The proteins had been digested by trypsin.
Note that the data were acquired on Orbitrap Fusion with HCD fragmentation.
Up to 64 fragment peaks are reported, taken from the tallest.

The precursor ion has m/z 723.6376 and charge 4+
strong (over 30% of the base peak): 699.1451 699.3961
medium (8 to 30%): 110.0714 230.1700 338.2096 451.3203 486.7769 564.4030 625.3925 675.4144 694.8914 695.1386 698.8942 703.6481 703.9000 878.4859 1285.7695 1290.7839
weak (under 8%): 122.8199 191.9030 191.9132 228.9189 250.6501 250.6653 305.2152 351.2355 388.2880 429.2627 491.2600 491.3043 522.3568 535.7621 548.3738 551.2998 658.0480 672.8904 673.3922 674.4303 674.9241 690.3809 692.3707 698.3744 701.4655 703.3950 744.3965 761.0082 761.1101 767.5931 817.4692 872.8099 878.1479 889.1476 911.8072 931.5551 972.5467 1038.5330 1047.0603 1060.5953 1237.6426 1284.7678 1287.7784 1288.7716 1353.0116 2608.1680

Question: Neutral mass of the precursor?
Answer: Subtract 1.00728 from the m/z and multiply the result by 4: 2890.521 Da.

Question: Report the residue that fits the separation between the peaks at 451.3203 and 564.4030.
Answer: The spacing comes out at 113.0827. That corresponds to leucine or isoleucine (L/I), residue mass 113.0841.

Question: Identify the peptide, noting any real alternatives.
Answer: [TMTpro]-RVDLS[Phospho]DEEAK[TMTpro]ETEHLK[TMTpro] (confidence 0.99)

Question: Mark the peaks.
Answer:
699.3961	p-H3PO4^4 isotope
699.1451	p-H3PO4^4
451.3203	y1
338.2096	b3^2
564.4030	y2
486.7769	b6-H3PO4^2
675.4144	b3
110.0714	imm H
305.2152	intact tag
701.4655	y3
1047.0603	b13-H3PO4^2
351.2355	y3^2
429.2627	b5-H3PO4^2
1060.5953	y6
972.5467	b6-H3PO4
551.2998	b7-H3PO4^2
535.7621	b6^2
931.5551	y5